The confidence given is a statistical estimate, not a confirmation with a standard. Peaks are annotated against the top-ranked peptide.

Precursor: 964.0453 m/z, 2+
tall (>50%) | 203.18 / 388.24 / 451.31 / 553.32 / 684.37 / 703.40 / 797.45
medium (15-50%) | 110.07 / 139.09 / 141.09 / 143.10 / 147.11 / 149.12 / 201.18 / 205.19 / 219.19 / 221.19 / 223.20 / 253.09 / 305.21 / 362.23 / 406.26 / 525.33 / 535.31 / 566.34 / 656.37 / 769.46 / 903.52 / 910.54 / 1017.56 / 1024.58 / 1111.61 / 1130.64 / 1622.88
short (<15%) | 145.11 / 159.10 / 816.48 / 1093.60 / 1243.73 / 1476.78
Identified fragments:
* 110.07 = H immonium
* 253.09 = int. HD
* 406.26 = b1
* 451.31 = y1
* 525.33 = a2
* 535.31 = b2-H2O
* 553.32 = b2
* 566.34 = y2
* 656.37 = a3
* 684.37 = b3
* 703.40 = y3
* 769.46 = a4
* 797.45 = b4
* 816.48 = y4
* 903.52 = y5
* 910.54 = b5
* 1017.56 = y6
* 1024.58 = b6
* 1093.60 = b7-H2O
* 1111.61 = b7
* 1130.64 = y7
* 1243.73 = y8
* 1476.78 = b10
Proposed peptide: (itraq8)-TFMLINSLHDK(itraq8) (high, 99%)
Modifications: an iTRAQ 8-plex tag on the N-terminus and an iTRAQ 8-plex tag on K11 | Chemical formula: C73[13C]14H143N21[15N]2O23S | Calculated mass: 1926.0858 Da | Precursor error: -5.1 ppm | Stretches of unproven order: none

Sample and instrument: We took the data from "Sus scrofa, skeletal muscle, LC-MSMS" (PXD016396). Sample source (organism): Sus scrofa domesticus. The sample: run type: fraction series; strain: Duroc x Landrace x Large White crossbred; material: longissimus dorsi skeletal muscle; multiplexed diets: control (1.31% lysine), lysine deficiency (0.83% lysine), lysine rescue, pooled reference; fraction: 8. The sample was digested using trypsin. Instrument: Orbitrap Fusion, HCD.